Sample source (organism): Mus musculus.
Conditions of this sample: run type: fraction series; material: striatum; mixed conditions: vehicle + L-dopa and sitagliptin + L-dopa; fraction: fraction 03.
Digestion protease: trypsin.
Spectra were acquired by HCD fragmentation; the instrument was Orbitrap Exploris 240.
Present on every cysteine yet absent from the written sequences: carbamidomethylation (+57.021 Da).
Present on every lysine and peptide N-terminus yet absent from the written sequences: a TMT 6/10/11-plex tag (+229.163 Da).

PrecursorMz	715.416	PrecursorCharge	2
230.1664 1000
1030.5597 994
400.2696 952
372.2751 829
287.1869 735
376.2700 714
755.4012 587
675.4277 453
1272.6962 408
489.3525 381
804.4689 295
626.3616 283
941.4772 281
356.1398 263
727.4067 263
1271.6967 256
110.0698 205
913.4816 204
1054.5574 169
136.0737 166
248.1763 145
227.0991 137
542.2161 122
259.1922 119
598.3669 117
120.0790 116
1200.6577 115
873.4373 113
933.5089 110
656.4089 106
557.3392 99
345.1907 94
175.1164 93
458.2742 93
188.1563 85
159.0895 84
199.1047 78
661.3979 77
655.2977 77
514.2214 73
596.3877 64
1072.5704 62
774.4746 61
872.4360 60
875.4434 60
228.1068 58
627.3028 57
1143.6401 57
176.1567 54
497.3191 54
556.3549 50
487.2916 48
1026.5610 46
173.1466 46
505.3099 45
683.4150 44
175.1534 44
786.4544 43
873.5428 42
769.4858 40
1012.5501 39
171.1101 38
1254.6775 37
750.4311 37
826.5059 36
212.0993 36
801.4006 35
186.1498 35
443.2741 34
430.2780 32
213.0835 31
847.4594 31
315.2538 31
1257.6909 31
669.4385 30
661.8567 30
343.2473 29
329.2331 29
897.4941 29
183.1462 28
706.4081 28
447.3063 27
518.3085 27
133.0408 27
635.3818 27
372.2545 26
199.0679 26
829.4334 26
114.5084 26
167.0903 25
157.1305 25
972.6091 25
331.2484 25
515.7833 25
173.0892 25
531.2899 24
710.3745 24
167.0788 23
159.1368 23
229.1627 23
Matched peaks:
159.0895  W immonium
199.1047  internal-PE-CO
227.0991  internal-PE
230.1664  cleaved tag
259.1922  a1
287.1869  b1
356.1398  internal-PEE
372.2751  a2
376.2700  y1
400.2696  b2
489.3525  y2
497.3191  b3
515.7833  y6++
542.2161  internal-PEEW
598.3669  a4
626.3616  b4
655.2977  internal-PEEWL
675.4277  y3
706.4081  precursor-H2O++
727.4067  a5
755.4012  b5
786.4544  y4-H2O
804.4689  y4
913.4816  a6
933.5089  y5
941.4772  b6
1012.5501  y6-H2O
1026.5610  a7
1030.5597  y6
1054.5574  b7
1143.6401  y7
Leading candidate: GLPEEWLK
Confidence in the match: 0.99
Also possible: none found
Mods: only the fixed ones
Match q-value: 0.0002
Organism: Mus musculus
Neutral mass: 1428.817 Da
Residues the ladder does not order: none
Probable co-eluting peptide: DIVVLGVEK/2 at m/z 715.45, with b2 458.2742, y2 505.3099, b3 557.3392, b4 656.4089, y4 661.3979, b5 769.4858, y5 774.4746, b6 826.5059, y6 873.5428, y7 972.6091